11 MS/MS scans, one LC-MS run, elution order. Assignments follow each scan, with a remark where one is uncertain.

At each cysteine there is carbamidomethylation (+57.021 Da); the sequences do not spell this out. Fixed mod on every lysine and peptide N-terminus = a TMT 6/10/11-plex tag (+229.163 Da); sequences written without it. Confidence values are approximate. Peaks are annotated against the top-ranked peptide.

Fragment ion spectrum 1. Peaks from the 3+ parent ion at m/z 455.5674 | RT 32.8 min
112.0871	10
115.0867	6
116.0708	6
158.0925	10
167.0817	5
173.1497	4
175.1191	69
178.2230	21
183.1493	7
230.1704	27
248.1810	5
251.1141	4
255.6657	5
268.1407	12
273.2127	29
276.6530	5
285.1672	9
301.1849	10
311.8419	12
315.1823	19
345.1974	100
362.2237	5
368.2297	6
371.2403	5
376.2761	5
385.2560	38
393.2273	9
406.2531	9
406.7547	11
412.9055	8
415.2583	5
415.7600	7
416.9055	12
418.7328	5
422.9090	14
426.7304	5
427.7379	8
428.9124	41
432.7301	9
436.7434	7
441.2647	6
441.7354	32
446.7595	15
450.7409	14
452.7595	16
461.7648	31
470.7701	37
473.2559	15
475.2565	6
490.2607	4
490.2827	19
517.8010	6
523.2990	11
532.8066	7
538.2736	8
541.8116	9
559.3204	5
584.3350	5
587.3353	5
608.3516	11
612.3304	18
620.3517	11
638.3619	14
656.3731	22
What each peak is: 175.12 y1 +R, 385.26 y3 +PI, 345.20 b1 +D, 473.26 b2 +Q, 315.18 b3++ +R, 158.09 y1-NH3, 368.23 y3-NH3, 638.36 y6-H3PO4, 461.76 y8-H3PO4++, 612.33 b3-NH3, 441.74 b6-H3PO4++, 490.26 b7-H3PO4++, 422.91 precursor-H3PO4+++, 285.17 int. QR, 112.09 immonium R-NH3, 230.17 tag ion
Candidate sequences:
- DQRPSS(+79.97)PIR: 90%
- DQRPS(+79.97)SPIR: 10%
The doubt is over which residue is modified.
Mass error: -0.6 ppm | Explained intensity: 46% | Protein match: Zinc finger CCCH domain-containing protein 13 (Zc3h13, E9Q784) | Order not fixed by the main ion series: P4-S6, P7-I8

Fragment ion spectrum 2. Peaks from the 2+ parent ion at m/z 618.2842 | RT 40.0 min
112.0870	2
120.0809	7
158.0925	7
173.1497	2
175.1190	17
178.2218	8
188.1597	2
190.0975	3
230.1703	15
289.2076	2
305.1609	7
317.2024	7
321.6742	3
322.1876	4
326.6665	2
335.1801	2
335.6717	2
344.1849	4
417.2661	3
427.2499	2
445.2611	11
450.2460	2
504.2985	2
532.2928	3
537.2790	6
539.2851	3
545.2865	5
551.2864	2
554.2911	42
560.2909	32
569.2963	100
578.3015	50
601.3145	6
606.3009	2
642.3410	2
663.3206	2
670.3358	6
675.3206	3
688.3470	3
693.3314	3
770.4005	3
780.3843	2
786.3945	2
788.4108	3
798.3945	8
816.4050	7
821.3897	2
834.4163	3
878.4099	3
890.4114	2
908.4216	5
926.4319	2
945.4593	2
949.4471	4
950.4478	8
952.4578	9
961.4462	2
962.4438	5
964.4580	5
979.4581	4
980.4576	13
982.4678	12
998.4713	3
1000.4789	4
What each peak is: 175.12 y1 +R, 322.19 y2 +F, 450.25 y3 +Q, 537.28 y4 +S, 317.20 b1 +S, 445.26 b2 +Q, 532.29 b3 +S, 158.09 y1-NH3, 305.16 y2-NH3, 606.30 y5-H3PO4, 693.33 y6-H3PO4, 821.39 y7-H3PO4, 427.25 b2-H2O, 601.31 b4-H3PO4, 688.35 b5-H3PO4, 816.41 b6-H3PO4, 289.21 a1, 417.27 a2, 504.30 a3, 569.30 precursor-H3PO4++, 112.09 immonium R-NH3, 120.08 immonium F, 230.17 tag ion
Candidate sequences:
- SQSS(+79.97)SQFR: 95%
Mass error: -0.6 ppm | Explained intensity: 44% | Protein match: Serine/threonine-protein phosphatase 2A 56 kDa regulatory subunit epsilon isoform (Ppp2r5e, Q61151) | Order not fixed by the main ion series: none

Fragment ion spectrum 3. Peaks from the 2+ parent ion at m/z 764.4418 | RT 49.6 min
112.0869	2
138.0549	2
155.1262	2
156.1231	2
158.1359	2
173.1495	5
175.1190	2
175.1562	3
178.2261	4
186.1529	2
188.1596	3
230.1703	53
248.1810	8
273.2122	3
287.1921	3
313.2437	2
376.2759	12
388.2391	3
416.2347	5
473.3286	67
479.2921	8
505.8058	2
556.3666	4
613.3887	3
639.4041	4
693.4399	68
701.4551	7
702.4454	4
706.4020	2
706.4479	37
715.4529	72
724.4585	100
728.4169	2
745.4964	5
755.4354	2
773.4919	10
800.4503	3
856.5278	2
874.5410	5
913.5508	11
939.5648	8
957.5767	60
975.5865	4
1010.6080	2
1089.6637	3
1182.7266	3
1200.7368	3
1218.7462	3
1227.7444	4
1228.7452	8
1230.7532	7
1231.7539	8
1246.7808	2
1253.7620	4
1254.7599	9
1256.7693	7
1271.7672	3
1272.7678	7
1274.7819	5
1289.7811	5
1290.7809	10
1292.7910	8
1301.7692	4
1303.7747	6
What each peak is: 376.28 y1 +K, 473.33 y2 +P, 287.19 b1 +G, 416.23 b2 +E, 773.49 b3 +K, 874.54 b4 +T, 556.37 y3-H3PO4, 856.53 b4-H2O, 957.58 b5-H3PO4, 479.29 b5-H3PO4++, 388.24 a2, 745.50 a3, 715.45 precursor-H3PO4++, 755.44 precursor-H2O++, 230.17 tag ion
Candidate sequences:
- GEKTT(+79.97)PK: 99%
Mass error: +0.8 ppm | Explained intensity: 43% | Protein match: Replication factor C subunit 1 (Rfc1, P35601) | Order not fixed by the main ion series: none

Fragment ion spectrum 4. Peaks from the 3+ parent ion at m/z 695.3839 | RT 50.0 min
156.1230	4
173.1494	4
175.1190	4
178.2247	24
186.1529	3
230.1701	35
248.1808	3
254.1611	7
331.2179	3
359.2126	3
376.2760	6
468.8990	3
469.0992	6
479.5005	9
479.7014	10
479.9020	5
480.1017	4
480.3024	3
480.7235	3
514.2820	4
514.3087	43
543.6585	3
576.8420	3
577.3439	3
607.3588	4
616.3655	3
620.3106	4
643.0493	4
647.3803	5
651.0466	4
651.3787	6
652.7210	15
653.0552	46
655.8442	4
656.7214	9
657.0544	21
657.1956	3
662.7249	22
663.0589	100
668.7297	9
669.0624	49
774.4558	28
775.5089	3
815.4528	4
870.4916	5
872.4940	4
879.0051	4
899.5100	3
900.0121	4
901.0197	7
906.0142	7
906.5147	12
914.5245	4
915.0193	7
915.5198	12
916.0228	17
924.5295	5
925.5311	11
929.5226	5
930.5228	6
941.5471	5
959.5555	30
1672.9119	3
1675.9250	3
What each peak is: 376.28 y1 +K, 774.46 y5, 514.31 y7++ +PR, 359.21 b1 +E, 655.84 b7++, 959.56 b5-H3PO4, 331.22 a1, 775.51 a3, 662.72 precursor-H3PO4+++, 230.17 tag ion
Candidate sequences:
- ESKSS(+79.97)PRPTAEK: 80%
- ES(+79.97)KSSPRPTAEK: 5%
- something else: 15%
The doubt is over which residue is modified.
Protein match: AF4/FMR2 family member 4 (Aff4, Q9ESC8)

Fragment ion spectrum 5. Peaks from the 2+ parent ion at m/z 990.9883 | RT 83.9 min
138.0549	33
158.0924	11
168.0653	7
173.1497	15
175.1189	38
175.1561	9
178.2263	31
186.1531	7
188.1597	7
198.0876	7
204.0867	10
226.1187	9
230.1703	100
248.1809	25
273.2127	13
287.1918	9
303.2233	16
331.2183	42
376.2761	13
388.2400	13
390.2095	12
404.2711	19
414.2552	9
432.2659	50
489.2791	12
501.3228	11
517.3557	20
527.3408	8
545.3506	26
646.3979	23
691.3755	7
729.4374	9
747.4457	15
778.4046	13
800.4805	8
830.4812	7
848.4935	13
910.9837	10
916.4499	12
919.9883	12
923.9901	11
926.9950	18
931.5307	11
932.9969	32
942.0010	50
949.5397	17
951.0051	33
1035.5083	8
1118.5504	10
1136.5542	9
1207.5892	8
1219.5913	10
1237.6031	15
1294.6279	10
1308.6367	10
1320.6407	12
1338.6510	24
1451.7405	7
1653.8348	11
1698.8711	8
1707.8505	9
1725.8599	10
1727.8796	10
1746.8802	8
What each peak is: 175.12 y1 +R, 390.21 y4 +GSA, 489.28 y5 +V, 691.38 y7 +TT, 778.40 y8 +S, 331.22 b1 +T, 432.27 b2 +T, 545.35 b3 +I, 646.40 b4 +T, 747.45 b5 +T, 848.49 b6 +T, 949.54 b7 +T, 158.09 y1-NH3, 1035.51 y11-H3PO4, 1136.55 y12-H3PO4, 1237.60 y13-H3PO4, 1338.65 y14-H3PO4, 1451.74 y15-H3PO4, 414.26 b2-H2O, 527.34 b3-H2O, 729.44 b5-H2O, 830.48 b6-H2O, 931.53 b7-H2O, 303.22 a1, 404.27 a2, 517.36 a3, 942.00 precursor-H3PO4++, 230.17 tag ion
Candidate sequences:
- TTITTTTSS(+79.97)STTVGSAR: 75%
- TTITTTTS(+79.97)SSTTVGSAR: 20%
The doubt is over which residue is modified.
Protein match: Myeloid-associated differentiation marker (Myadm, O35682)

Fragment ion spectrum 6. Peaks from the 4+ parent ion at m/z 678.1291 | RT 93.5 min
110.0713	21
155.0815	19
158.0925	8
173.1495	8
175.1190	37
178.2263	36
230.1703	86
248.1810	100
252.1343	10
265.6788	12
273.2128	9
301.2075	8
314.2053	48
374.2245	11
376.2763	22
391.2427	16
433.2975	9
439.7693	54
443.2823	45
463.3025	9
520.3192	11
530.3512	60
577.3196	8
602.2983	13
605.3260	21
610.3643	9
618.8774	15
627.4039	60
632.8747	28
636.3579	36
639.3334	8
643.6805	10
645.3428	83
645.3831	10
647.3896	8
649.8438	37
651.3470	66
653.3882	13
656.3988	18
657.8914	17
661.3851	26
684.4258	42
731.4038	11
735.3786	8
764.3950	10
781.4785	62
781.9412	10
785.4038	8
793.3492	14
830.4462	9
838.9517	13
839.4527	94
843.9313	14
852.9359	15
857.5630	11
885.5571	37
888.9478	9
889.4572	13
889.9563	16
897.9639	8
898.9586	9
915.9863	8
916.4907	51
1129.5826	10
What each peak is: 376.28 y1 +K, 433.30 y2 +G, 530.35 y3 +P, 265.68 y3++, 627.40 y4 +P, 314.21 y4++, 684.43 y5 +G, 781.48 y6 +P, 391.24 y6++, 439.77 y7++ +P, 374.22 b2 +GS, 885.56 b5 +PGK, 443.28 b5++, 520.32 b7++ +PG, 632.87 b9++ +PQ, 661.39 b10++ +G, 781.94 b13++ +PSG, 839.45 b14++ +D, 916.49 b16++ +PG, 830.45 b14-H2O++, 857.56 a5, 155.08 int. PG, 252.13 int. PGP, 230.17 tag ion
Candidate sequences:
- GSPGKPGPQGPSGDPGPPGPPGK: 99%
Mass error: +0.7 ppm | Explained intensity: 52% | Protein match: Collectin-12 (Colec12, Q8K4Q8) | Order not fixed by the main ion series: G1-S2, P3-K5, P6-G7, P8-Q9, P11-G13, P15-G16

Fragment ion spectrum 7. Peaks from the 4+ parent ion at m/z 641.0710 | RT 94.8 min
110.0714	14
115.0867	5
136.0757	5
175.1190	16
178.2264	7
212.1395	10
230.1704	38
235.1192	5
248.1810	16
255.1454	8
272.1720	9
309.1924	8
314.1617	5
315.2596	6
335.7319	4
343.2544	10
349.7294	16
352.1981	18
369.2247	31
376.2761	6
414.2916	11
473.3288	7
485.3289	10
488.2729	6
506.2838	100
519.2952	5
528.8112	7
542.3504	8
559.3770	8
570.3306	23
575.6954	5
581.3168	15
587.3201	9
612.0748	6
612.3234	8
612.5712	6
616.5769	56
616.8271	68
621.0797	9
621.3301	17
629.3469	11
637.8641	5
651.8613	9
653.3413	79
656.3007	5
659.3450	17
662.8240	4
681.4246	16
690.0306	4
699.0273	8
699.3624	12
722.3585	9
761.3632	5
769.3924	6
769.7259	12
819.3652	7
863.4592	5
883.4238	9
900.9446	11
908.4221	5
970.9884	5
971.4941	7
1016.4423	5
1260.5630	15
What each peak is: 175.12 y1 +R, 272.17 y2 +P, 369.22 y3 +P, 506.28 y4 +H, 722.36 y6 +TD, 908.42 y8 +AD, 662.82 y11++ +YPR, 343.25 b1 +L, 414.29 b2 +A, 485.33 b3 +A, 542.35 b4 +G, 349.73 b5++ +R, 528.81 b8++ +PFN, 970.99 b15++, 255.15 y2-NH3, 352.20 y3-NH3, 488.27 y4-H2O, 761.36 y13-H3PO4++, 883.42 y15-H3PO4++, 681.42 b5-NH3, 570.33 b9-H3PO4++, 651.86 b10-H3PO4++, 315.26 a1, 616.58 precursor-H3PO4++++, 235.12 int. HP, 656.30 int. PRADTD, 110.07 immonium H, 136.08 immonium Y, 230.17 tag ion, 616.83 precursor-H3PO4++++ 13C, 971.49 b15++ 13C
Candidate sequences:
- LAAGRPFNT(+79.97)YPRADTDHPPR: 99%
Mass error: +0.4 ppm | Explained intensity: 60% | Protein match: Serine/threonine-protein kinase PAK 4 (Pak4, Q8BTW9) | Order not fixed by the main ion series: P6-N8, Y10-R12, A13-D14

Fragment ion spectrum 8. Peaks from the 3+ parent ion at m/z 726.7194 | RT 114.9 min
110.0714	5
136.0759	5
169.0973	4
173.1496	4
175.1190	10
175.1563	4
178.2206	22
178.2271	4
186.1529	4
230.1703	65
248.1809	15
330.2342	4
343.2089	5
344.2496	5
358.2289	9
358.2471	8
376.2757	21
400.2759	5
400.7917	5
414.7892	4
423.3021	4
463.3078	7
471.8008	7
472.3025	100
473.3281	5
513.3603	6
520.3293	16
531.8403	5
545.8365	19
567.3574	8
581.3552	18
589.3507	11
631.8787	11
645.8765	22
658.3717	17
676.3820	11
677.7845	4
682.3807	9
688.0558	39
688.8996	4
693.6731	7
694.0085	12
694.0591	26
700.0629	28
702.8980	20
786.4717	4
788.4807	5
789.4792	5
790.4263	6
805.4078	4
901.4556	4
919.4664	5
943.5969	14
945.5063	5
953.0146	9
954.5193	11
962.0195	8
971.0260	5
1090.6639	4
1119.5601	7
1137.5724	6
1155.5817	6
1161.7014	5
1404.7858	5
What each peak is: 376.28 y1 +K, 463.31 y2 +S, 520.33 y3 +G, 358.23 b1 +Q, 358.25 b2++ +K, 414.79 b3++ +L, 943.60 b4 +D, 472.30 b4++, 1090.66 b5 +F, 545.84 b5++, 1161.70 b6 +A, 581.36 b6++, 645.88 b7++ +E, 1404.79 b8 +N, 702.90 b8++, 589.35 y4-H3PO4, 676.38 y5-H3PO4, 790.43 y6-H3PO4, 919.47 y7-H3PO4, 1137.57 y9-H3PO4, 330.23 a1, 694.06 precursor-H3PO4+++, 230.17 tag ion
Candidate sequences:
- QKLDFAENSS(+79.97)GSK: 90%
- QKLDFAENS(+79.97)SGSK: 10%
The doubt is over which residue is modified.
Mass error: +1.2 ppm | Explained intensity: 55% | Protein match: Proliferation marker protein Ki-67 (Mki67, E9PVX6) | Order not fixed by the main ion series: S9-S10

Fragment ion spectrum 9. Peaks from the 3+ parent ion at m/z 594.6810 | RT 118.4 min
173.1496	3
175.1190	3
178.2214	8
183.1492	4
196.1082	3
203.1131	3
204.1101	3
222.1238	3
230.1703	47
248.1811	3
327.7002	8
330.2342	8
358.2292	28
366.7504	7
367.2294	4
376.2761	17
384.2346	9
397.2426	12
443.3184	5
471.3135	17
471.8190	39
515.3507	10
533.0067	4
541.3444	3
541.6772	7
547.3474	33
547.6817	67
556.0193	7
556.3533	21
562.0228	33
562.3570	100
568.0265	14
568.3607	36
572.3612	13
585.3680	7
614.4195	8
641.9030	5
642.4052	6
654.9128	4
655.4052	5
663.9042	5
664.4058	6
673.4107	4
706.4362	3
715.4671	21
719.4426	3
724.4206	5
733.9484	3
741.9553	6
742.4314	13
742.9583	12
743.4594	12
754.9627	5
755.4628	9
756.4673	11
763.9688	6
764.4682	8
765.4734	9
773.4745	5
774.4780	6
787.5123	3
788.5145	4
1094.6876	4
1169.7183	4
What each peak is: 376.28 y1 +K, 366.75 y4++ +TVR, 471.82 y6++ +PI, 358.23 b1 +Q, 471.31 b2 +I, 572.36 b3 +T, 673.41 b4 +T, 515.35 y2-NH3, 614.42 y3-NH3, 715.47 y4-NH3, 742.43 b5-H3PO4, 330.23 a1, 443.32 a2, 562.02 precursor-H3PO4+++, 230.17 tag ion
Candidate sequences:
- QITTS(+79.97)PITVRK: 98%
Mass error: -0.3 ppm | Explained intensity: 34% | Protein match: Serine/threonine-protein kinase LATS1 (Lats1, Q8BYR2) | Order not fixed by the main ion series: P6-I7, T8-R10

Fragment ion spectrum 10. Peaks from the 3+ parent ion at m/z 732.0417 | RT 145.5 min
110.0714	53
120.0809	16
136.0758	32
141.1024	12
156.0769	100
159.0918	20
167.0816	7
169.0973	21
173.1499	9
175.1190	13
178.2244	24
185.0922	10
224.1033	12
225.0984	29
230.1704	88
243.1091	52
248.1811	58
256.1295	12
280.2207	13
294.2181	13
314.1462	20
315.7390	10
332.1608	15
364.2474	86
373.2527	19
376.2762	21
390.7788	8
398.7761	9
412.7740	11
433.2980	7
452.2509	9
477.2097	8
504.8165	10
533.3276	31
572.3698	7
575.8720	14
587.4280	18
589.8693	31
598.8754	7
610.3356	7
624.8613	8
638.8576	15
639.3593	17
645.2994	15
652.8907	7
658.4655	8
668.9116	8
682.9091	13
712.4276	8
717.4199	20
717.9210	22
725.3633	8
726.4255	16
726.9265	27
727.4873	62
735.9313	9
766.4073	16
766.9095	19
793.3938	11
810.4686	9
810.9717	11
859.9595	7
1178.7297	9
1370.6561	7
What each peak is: 156.08 y1 +H, 243.11 y2 +S, 314.15 y3 +A, 477.21 y4 +Y, 645.30 y6 +PA, 587.43 b1 +K, 294.22 b1++, 658.47 b2 +A, 638.86 b8++, 225.10 y2-H2O, 727.49 b3-H3PO4, 364.25 b3-H3PO4++, 412.77 b4-H3PO4++, 504.82 b6-H3PO4++, 533.33 b7-H3PO4++, 1178.73 b8-H3PO4, 589.87 b8-H3PO4++, 682.91 b9-H3PO4++, 726.43 b10-H3PO4++, 766.41 b10-H2O++, 810.47 b12-H3PO4++, 141.10 int. PA-CO, 167.08 int. PS-H2O, 169.10 int. PA, 185.09 int. PS, 256.13 int. SPA, 332.16 int. PAY, 452.25 int. PPSGL, 110.07 immonium H, 136.08 immonium Y, 159.09 immonium W, 230.17 tag ion, 639.36 b8++ 13C, 726.93 b10-H3PO4++ 13C, 766.91 b10-H2O++ 13C, 810.97 b12-H3PO4++ 13C
Candidate sequences:
- KAS(+79.97)PPSGLWSPAYASH: 98%
Mass error: +0.3 ppm | Explained intensity: 72% | Protein match: Nuclear pore membrane glycoprotein 210 (Nup210, Q9QY81) | Order not fixed by the main ion series: S3-L8, W9-S10, P11-A12

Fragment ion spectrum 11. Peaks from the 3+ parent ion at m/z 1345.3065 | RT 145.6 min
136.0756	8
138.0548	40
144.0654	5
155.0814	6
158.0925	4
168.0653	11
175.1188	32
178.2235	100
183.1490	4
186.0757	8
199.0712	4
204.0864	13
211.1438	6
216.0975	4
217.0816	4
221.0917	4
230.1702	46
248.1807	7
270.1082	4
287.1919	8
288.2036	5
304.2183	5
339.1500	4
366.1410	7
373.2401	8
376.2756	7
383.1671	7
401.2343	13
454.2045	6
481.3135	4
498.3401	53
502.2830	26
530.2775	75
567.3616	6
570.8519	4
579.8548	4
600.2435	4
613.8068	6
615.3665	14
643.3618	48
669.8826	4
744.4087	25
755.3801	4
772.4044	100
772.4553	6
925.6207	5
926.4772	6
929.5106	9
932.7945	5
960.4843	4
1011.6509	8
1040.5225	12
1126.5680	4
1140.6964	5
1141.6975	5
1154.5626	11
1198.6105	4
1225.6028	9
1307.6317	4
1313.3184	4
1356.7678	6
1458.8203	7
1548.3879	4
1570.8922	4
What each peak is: 175.12 y1 +R, 288.20 y2 +I, 498.34 y4 +PL, 287.19 b1 +G, 401.23 b2 +N, 530.28 b3 +E, 643.36 b4 +I, 772.40 b5 +E, 926.48 b7 +PG, 1040.52 b8 +N, 1154.56 b9 +N, 1225.60 b10 +A, 158.09 y1-NH3, 481.31 y4-NH3, 567.36 y5-H3PO4, 1011.65 y7-H3PO4, 1140.70 y8-H3PO4, 570.85 y8-H3PO4++, 1356.77 y10-H3PO4, 1570.89 y12-H3PO4, 929.51 y15-H3PO4++, 755.38 b5-NH3, 373.24 a2, 502.28 a3, 615.37 a4, 744.41 a5, 1126.57 a9, 155.08 int. PG, 183.15 int. PL-CO, 199.07 int. DT-H2O, 211.14 int. PL, 216.10 int. SQ, 217.08 int. DT, 221.09 int. YG, 383.17 int. PGNN, 454.20 int. PGNNA, 136.08 immonium Y, 230.17 tag ion, 1141.70 y8-H3PO4 13C
Candidate sequences:
- GNEIEPGNNAYGSQSDTDASELTSEESKS(+79.97)PLIR: 95%
Mass error: +3.3 ppm | Explained intensity: 69% | Protein match: ATP-dependent translocase ABCB1 (Abcb1b, P06795) | Order not fixed by the main ion series: P6-G7, Y11-S29, P30-L31

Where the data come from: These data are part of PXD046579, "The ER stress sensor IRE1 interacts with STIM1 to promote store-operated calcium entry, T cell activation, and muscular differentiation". Sample source (organism): Mus musculus. Phosphoproteomic comparison of IRE1 knockout mouse embryonic fibroblasts with knockout cells re-expressing HA-tagged IRE1, grown in 25 mM glucose medium. Biological replicates of both genotypes were TMT-labelled, pooled and analysed in a single multiplexed run after phosphopeptide enrichment. Experimental condition: strain: mouse embryonic fibroblasts; material: cells; medium: 25 mM glucose medium; extract: Fe-NTA phosphopeptide enrichment; mixed genotypes: IRE1 knockout and IRE1 knockout with IRE1-HA re-expression. Protease used: trypsin. Precursors were fragmented using HCD; instrument: Orbitrap Fusion Lumos.